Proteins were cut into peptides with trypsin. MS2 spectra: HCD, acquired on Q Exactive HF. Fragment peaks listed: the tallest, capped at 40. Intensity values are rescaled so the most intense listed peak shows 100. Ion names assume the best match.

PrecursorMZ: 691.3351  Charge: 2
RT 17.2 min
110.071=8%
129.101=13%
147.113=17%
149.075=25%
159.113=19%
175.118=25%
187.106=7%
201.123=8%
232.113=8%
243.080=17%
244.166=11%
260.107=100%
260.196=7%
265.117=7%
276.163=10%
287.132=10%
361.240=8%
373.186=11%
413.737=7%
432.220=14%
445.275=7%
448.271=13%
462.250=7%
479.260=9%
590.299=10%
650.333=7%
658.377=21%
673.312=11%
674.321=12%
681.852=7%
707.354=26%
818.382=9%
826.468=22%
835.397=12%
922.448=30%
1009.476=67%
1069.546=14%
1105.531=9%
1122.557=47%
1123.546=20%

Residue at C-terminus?
The residue is lysine (K).

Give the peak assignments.
147.11 -> y1 +K, 260.20 -> y2 +L, 361.24 -> y3 +T, 448.27 -> y4 +S, 650.33 -> y6 +SD, 707.35 -> y7 +G, 922.45 -> y9 +SQ, 1009.48 -> y10 +S, 1122.56 -> y11 +I, 260.11 -> b2 +MQ, 373.19 -> b3 +I, 129.10 -> y1-H2O, 818.38 -> y8-NH3, 1105.53 -> y11-NH3, 243.08 -> b2-NH3, 232.11 -> a2, 201.12 -> internal IS

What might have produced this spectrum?
MQISSQGSDSTLK (almost certain)